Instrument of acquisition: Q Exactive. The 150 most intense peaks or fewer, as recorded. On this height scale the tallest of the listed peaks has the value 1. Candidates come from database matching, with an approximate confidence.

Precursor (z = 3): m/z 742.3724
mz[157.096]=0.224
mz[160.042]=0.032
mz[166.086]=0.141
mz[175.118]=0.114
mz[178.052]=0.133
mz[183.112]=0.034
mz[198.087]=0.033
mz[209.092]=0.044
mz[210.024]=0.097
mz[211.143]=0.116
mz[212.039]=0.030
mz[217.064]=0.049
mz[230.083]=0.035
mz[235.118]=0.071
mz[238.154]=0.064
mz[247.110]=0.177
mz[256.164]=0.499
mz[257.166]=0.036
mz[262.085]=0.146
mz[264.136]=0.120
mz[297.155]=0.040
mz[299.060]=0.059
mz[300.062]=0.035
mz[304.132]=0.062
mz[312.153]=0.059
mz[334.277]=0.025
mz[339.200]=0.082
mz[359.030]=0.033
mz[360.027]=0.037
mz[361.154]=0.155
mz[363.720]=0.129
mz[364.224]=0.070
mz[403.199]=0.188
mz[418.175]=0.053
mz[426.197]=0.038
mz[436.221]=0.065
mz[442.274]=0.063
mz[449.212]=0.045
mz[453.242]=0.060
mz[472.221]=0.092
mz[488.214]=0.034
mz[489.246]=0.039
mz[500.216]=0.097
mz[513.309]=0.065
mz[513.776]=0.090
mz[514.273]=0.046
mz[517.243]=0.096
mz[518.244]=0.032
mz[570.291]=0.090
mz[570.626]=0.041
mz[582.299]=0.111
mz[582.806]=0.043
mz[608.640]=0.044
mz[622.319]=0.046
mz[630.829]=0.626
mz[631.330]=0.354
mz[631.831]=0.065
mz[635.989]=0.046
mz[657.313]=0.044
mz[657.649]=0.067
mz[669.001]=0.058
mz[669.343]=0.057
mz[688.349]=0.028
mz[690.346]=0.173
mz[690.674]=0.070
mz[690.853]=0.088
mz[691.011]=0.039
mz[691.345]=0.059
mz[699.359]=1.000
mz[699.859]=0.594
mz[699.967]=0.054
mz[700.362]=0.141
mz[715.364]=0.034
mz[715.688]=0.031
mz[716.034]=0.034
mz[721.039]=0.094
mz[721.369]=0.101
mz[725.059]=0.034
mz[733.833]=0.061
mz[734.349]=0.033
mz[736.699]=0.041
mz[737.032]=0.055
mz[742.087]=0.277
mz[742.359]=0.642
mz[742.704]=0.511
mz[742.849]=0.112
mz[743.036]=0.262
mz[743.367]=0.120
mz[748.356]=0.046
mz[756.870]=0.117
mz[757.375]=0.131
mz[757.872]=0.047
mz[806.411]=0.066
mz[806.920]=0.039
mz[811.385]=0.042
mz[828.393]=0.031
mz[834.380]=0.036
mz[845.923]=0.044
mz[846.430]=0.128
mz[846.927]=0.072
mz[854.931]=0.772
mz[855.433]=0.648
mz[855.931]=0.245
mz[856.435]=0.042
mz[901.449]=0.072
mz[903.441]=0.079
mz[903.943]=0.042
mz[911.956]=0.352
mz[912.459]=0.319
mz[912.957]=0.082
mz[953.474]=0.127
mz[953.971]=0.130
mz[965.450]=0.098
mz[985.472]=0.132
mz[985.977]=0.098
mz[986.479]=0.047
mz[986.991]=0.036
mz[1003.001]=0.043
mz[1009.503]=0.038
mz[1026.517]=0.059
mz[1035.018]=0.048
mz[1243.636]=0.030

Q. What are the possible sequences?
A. GVVM[Oxidation]NPVDHPHGGGEGRAPIGR - 99%

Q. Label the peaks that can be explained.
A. 699.36 y14^2; 854.93 y17^2; 855.43 y17^2 isotope; 742.36 prec^3; 630.83 y13^2; 699.86 y14^2 isotope; 742.70 prec^3 isotope; 256.16 b3; 631.33 y13^2 isotope; 911.96 y18^2; 912.46 y18^2 isotope; 743.04 prec^3 2nd isotope; 855.93 y17^2 2nd isotope; 157.10 b2; 403.20 b4; 247.11 internal VM[Oxidation]; 690.35 y14-18^2; 361.15 internal VM[Oxidation]N; 262.09 internal M[Oxidation]N; 700.36 y14^2 2nd isotope; 985.47 y19^2; 757.38 y15^2 isotope; 953.97 y19-64^2 isotope; 363.72 y7^2; 846.43 y17-17^2; 953.47 y19-64^2; 743.37 prec^3 3rd isotope; 756.87 y15^2; 211.14 internal PI; 175.12 y1; 582.30 y12^2; 721.37 prec-64^3 isotope; 965.45 b9; 985.98 y19^2 isotope; 500.22 b5-17; 517.24 b5; 721.04 prec-64^3; 513.78 y11^2; 690.85 y14-18^2 isotope; 339.20 b4-64; 912.96 y18^2 2nd isotope; 903.44 y18-17^2; 901.45 b9-64; 846.93 y17-17^2 isotope; 235.12 internal HP; 364.22 y7^2 isotope; 806.41 y16^2; 513.31 y5; 631.83 y13^2 2nd isotope; 238.15 b3-18; 442.27 y4; 453.24 b5-64; 691.35 y14-18^2 2nd isotope; 312.15 internal PVD; 737.03 prec-17^3 isotope; 1035.02 y20^2; 757.87 y15^2 2nd isotope; 986.48 y19^2 2nd isotope; 514.27 y11^2 isotope; 622.32 y13-17^2; 748.36 y15-17^2; 449.21 internal PVDH; 657.31 b13^2; 845.92 y17-18^2; 1003.00 y20-64^2; 582.81 y12^2 isotope; 903.94 y18-17^2 isotope; 856.44 y17^2 3rd isotope; 736.70 prec-17^3; 489.25 a5; 806.92 y16^2 isotope; 1009.50 y11-17; 426.20 internal NPVD; 986.99 y19^2 3rd isotope; 257.17 b3 isotope; 518.24 b5 isotope; 828.39 b8; 1243.64 y13-17